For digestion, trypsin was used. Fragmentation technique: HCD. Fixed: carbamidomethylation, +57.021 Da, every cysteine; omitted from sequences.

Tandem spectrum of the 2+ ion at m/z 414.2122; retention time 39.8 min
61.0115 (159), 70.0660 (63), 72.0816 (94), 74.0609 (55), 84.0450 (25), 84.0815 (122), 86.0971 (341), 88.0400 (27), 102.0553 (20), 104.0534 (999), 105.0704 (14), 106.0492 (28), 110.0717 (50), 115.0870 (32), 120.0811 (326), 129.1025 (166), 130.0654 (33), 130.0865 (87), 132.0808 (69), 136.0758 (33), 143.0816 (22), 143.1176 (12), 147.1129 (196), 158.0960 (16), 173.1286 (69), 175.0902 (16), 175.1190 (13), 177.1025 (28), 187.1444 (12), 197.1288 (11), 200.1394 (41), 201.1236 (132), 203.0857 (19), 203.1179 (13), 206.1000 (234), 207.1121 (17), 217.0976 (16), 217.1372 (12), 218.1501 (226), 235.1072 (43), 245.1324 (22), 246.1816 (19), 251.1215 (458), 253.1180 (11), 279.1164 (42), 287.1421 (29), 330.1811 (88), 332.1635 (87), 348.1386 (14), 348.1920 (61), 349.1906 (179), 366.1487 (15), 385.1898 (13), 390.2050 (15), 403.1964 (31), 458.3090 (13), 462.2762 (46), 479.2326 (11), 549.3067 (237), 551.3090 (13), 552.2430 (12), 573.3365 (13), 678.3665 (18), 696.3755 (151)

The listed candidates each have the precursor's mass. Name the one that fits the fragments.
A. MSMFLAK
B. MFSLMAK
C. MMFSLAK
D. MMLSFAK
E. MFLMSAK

B (MFSLMAK).

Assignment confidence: 99%
Assignments:
84.0815 → K-NH3 immonium
86.0971 → L/I immonium
104.0534 → M immonium
120.0811 → F immonium
129.1025 → y1-H2O
130.0865 → y1-NH3
147.1129 → y1
175.0902 → int. MA-CO
200.1394 → y2-H2O
201.1236 → y2-NH3
203.0857 → int. MA
207.1121 → int. FS-CO
217.0976 → int. FS-H2O
217.1372 → int. LM-CO
218.1501 → y2
235.1072 → int. FS
245.1324 → int. LM
251.1215 → a2
279.1164 → b2
330.1811 → int. FSL-H2O
332.1635 → y3-NH3
348.1386 → b3-H2O
348.1920 → int. FSL
349.1906 → y3
366.1487 → b3
462.2762 → y4
479.2326 → b4
549.3067 → y5
678.3665 → y6-H2O
696.3755 → y6